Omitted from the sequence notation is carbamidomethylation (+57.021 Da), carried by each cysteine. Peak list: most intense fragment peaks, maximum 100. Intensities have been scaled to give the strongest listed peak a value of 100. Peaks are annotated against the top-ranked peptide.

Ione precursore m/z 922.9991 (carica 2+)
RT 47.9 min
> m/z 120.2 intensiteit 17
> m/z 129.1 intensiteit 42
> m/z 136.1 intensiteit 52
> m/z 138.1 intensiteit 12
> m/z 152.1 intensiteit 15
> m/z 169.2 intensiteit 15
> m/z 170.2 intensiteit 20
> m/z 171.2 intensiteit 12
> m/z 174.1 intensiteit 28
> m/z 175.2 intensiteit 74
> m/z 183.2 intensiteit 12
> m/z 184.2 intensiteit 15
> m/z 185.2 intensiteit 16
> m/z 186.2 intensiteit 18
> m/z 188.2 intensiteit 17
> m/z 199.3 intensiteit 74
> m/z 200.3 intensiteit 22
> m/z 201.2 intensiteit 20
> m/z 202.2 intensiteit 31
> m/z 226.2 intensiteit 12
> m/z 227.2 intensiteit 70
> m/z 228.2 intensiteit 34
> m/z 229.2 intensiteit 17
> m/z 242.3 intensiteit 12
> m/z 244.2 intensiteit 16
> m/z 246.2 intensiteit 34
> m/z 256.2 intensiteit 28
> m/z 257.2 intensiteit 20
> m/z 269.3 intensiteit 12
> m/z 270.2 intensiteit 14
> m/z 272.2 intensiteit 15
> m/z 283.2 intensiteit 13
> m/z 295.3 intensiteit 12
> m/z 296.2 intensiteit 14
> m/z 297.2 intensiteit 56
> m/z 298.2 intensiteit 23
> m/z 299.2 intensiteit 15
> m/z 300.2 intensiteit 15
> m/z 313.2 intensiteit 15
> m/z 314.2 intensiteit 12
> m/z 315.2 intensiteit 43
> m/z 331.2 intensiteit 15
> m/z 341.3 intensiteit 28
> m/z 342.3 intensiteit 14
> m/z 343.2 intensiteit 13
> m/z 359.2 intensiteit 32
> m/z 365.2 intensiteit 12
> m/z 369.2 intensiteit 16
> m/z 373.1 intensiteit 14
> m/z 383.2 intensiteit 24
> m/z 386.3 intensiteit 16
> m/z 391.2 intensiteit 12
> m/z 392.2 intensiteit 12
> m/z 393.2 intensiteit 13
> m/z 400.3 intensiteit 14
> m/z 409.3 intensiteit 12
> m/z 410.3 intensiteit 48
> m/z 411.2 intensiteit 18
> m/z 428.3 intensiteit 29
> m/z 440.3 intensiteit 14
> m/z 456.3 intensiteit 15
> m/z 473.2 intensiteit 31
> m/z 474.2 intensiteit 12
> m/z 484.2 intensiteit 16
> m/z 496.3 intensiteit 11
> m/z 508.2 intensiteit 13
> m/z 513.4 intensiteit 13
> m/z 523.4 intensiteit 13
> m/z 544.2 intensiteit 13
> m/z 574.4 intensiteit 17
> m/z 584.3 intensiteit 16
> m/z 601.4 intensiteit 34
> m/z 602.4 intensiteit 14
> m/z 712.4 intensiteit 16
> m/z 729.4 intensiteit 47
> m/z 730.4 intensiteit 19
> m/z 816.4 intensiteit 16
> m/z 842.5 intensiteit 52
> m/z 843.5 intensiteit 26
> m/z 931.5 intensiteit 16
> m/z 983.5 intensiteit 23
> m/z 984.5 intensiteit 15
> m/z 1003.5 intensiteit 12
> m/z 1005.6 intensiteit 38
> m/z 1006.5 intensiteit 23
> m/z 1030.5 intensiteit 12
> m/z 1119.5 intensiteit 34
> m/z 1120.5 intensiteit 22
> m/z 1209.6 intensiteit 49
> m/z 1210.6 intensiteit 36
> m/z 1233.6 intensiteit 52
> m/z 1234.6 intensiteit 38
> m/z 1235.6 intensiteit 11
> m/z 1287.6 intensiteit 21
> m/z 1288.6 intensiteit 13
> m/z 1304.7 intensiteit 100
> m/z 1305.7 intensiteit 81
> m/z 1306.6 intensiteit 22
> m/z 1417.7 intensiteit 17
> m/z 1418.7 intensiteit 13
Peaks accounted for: 1304.7 is y11; 1305.7 is y11 M+1; 175.2 is y1; 199.3 is a2; 227.2 is b2; 136.1 is imm(Y); 842.5 is y7; 1233.6 is y10; 410.3 is b4-H2O; 729.4 is y6; 1234.6 is y10 M+1; 1005.6 is y8; 1119.5 is y9; 246.2 is y2; 601.4 is y5; 359.2 is y3; 473.2 is y4; 428.3 is b4; 341.3 is b3 or y3-H2O; 843.5 is y7 M+1; 1006.5 is y8 M+1; 1120.5 is y9 M+1; 730.4 is y6 M+1; 1417.7 is y12; 712.4 is y6-NH3; 584.3 is y5-NH3 or a6; 313.2 is a3; 400.3 is a4; 602.4 is y5 M+1; 523.4 is b5-H2O; 1418.7 is y12 M+1; 513.4 is a5; 474.2 is y4 M+1; 1003.5 is b9
First choice: ILNSIANNYLQQNIAR
Certainty: almost certain, 99%
Runners-up: none found
Chemical formula: C80H133N25O25; Mass error: -3.7 ppm; Cleavages seen: 13 of 15; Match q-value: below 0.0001; Neutral mass: 1843.984 Da

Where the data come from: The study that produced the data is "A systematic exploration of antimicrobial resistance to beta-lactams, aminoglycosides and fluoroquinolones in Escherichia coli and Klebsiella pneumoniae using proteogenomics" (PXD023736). Derived from Escherichia coli. Proteolysis was carried out with trypsin. Fragment spectra were generated by HCD and measured on Orbitrap Fusion Lumos. The fragment scans are low resolution (about ±0.5 m/z).